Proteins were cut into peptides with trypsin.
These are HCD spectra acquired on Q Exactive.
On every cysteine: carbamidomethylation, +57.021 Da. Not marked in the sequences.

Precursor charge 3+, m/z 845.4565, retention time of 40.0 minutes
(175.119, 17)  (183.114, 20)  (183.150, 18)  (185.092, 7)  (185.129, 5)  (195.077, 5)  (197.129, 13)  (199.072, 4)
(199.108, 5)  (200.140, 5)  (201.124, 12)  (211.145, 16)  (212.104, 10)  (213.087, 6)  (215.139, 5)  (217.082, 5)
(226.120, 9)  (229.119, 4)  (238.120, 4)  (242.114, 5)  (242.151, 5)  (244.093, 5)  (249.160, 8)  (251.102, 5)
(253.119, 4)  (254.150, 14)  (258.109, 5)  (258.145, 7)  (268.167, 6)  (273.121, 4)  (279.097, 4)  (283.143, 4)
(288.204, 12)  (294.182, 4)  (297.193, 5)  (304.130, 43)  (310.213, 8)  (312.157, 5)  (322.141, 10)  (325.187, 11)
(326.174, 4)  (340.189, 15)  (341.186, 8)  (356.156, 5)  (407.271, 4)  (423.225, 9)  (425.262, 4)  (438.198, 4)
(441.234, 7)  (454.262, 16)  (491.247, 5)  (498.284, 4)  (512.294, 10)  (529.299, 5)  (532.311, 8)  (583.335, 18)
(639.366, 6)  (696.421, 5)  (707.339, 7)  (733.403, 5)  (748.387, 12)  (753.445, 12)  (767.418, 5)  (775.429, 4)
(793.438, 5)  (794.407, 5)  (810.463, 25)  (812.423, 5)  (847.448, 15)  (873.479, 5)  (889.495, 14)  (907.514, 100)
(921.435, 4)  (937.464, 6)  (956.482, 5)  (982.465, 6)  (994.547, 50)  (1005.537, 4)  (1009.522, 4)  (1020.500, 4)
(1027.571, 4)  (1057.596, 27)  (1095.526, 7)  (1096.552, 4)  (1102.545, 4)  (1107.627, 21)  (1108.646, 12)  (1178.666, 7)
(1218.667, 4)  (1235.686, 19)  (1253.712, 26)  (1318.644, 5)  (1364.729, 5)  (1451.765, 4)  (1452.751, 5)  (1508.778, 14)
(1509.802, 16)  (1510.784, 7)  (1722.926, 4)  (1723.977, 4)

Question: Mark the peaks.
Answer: 175.119: y1 +R | 288.204: y2 +L | 425.262: y3 +H | 512.294: y4 +S | 583.335: y5 +A | 696.421: y6 +I | 753.445: y7 +G | 810.463: y8 +G | 907.514: y9 +P | 454.262: y9++ | 994.547: y10 +S | 1107.627: y11 +L | 1178.666: y12 +A | 1235.686: y13 +G | 1364.729: y14 +E | 1451.765: y15 +S | 1508.778: y16 +G | 1722.926: y18 +TL | 201.124: b2 +VT | 812.423: b8 | 793.438: y8-NH3 | 889.495: y9-H2O | 1218.667: y13-NH3 | 183.114: b2-H2O | 254.150: b3-H2O | 341.186: b4-H2O | 794.407: b8-H2O | 1009.522: b10-NH3 | 183.150: int PL-CO | 185.092: int SP | 185.129: int AL | 197.129: int TL-H2O | 199.072: int SE-H2O | 211.145: int PL | 212.104: int NP | 215.139: int TL | 217.082: int SE | 242.114: int SPG | 242.151: int GAL | 258.109: int EGA | 258.145: int LGS | 273.121: int ASN | 325.187: int NPL | 340.189: int PLE | 441.234: int PLET

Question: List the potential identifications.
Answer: VTASNPLETLGSEGALSPGGIASHLR, probability 0.99

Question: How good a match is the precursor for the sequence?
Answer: The calculated m/z equals 845.4452; accordingly, the error equals +13.4 ppm.

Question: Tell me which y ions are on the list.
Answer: y1, y2, y3, y4, y5, y6, y7, y8, y9, y10, y11, y12, y13, y14, y15, y16 and y18.

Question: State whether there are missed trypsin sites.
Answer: None.